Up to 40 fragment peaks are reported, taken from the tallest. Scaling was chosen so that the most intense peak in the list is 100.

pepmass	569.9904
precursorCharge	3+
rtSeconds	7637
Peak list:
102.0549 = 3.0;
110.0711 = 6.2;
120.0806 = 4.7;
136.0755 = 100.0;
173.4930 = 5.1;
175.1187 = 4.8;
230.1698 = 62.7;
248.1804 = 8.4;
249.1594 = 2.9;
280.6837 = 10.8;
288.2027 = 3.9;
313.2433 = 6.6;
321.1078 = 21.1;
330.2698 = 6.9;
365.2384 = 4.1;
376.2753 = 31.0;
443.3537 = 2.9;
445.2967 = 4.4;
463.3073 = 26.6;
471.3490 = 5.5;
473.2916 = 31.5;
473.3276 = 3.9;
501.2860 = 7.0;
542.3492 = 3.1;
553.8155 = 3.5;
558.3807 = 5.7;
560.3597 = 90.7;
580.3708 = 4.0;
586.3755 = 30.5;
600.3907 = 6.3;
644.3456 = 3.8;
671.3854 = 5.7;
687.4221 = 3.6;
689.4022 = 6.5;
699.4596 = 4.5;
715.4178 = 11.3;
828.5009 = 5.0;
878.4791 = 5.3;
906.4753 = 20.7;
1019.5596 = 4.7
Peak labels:
ion	m/z
y1 +K[TMT6plex]	376.2753
y2 +S	463.3073
y3 +P	560.3597
y3^2+	280.6837
y4 +E	689.4022
b5	906.4753
b6 +L	1019.5596
y2-18	445.2967
y3-18	542.3492
y4-18	671.3854
a5	878.4791
Imm-E	102.0549
Imm-Y	136.0755
intact tag	230.1698
Peptide: [TMT6plex]-GYLDK[Succinyl]LEPSK[TMT6plex], 90%
Mods: a TMT 6/10/11-plex tag on the N-terminus, succinylation on K5 and a TMT 6/10/11-plex tag on K10
Elemental formula: C72[13C]8H128N14[15N]2O24
Calculated monoisotopic mass: 1706.9496 Da
Error: -0.2 ppm
Backbone bonds with an ion: 5 of 9
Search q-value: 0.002
Observed mass: 1706.949 Da
Residues whose order the peaks leave open: G1-K5

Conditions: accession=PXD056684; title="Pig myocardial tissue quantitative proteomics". The analysed material came from Sus scrofa domesticus. Recorded for this sample: strain: Large White; material: myocardial tissue. Protein digestion was performed with trypsin. Fragmentation was carried out by HCD, with Orbitrap Fusion as the instrument.